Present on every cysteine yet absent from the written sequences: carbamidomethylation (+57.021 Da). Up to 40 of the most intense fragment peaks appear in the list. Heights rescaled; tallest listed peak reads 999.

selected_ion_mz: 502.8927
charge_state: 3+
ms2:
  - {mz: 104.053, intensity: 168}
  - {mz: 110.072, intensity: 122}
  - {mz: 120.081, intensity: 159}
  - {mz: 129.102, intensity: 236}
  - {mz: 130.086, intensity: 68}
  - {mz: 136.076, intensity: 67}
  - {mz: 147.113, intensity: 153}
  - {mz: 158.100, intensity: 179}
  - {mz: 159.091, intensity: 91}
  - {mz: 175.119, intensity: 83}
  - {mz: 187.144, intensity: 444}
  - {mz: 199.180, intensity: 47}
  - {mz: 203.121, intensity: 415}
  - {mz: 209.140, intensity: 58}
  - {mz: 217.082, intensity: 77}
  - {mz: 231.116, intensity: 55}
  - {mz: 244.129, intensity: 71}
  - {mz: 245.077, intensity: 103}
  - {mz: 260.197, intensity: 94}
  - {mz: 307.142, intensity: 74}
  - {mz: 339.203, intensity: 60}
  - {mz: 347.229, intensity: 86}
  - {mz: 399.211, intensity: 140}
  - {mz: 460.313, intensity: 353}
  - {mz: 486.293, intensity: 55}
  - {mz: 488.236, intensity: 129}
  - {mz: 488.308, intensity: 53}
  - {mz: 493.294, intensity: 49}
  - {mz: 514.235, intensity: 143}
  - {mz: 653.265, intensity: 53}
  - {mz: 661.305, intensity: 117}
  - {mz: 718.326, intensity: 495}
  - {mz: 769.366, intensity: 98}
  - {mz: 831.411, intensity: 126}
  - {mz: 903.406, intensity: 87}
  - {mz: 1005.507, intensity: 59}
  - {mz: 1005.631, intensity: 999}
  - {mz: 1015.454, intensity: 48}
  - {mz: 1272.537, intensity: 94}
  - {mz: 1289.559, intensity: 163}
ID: MVDESNLGFDSHR
Confidence in the match: very strong, 99%
Monoisotopic mass: 1505.6569 Da; Source protein: Multifunctional protein CAD (NEMVEDRAFT_v1g189113, A7SF31); Precursor neutral mass: 1505.656 Da; Order not fixed by the main ion series: M1-V2, D3-N6, S11-H12
Fragment ions: 175.12 is y1 | 399.21 is y3 | 514.24 is y4 | 661.31 is y5 | 718.33 is y6 | 831.41 is y7 | 231.12 is b2 | 1015.45 is y9-NH3 | 203.12 is a2 | 104.05 is imm. M | 110.07 is imm. H | 120.08 is imm. F

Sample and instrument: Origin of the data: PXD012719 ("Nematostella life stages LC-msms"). Species: Nematostella vectensis. Protease used: trypsin. The mass spectrometer used for acquisition was Q Exactive. Note that fragments of known charge are reported as if singly charged.